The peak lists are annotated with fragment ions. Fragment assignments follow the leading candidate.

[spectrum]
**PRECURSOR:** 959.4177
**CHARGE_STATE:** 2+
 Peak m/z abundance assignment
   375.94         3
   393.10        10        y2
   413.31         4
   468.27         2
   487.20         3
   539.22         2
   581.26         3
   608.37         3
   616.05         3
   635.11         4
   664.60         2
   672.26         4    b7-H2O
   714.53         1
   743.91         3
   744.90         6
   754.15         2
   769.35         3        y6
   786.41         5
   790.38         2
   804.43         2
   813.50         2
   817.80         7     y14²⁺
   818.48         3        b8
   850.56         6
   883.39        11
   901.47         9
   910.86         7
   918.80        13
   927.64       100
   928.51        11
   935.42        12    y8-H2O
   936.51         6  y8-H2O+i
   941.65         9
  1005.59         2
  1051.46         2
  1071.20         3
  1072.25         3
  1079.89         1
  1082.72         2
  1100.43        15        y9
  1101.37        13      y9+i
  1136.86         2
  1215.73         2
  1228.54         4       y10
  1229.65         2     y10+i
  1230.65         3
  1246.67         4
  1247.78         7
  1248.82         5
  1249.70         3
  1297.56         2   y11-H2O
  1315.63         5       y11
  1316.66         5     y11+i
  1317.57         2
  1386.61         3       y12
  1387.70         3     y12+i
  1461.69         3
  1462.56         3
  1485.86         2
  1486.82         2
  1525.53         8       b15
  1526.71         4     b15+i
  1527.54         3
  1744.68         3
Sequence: GPETM(+15.99)ASKFPSSSSDW(+31.99)R
P(correct): 40%
Measured neutral mass: 1916.821 Da

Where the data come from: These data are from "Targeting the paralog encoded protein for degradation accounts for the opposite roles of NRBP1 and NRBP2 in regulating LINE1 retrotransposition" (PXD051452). Sample species: Homo sapiens. CHAPS lysis, anti-NRBP1/2 or IgG immunoprecipitation on Protein G Dynabeads, 4–12% Bis-Tris gel, in-gel trypsin digestion; nanoLC C18 on LTQ Orbitrap XL (TOP5) or Orbitrap Elite (TOP25), data-dependent acquisition. Recorded for this sample: strain: MCF-7; material: cells; extract: immunoprecipitate, in-gel trypsin digest. The proteins were cleaved with trypsin. Expect fragment mass errors of up to 0.5 m/z.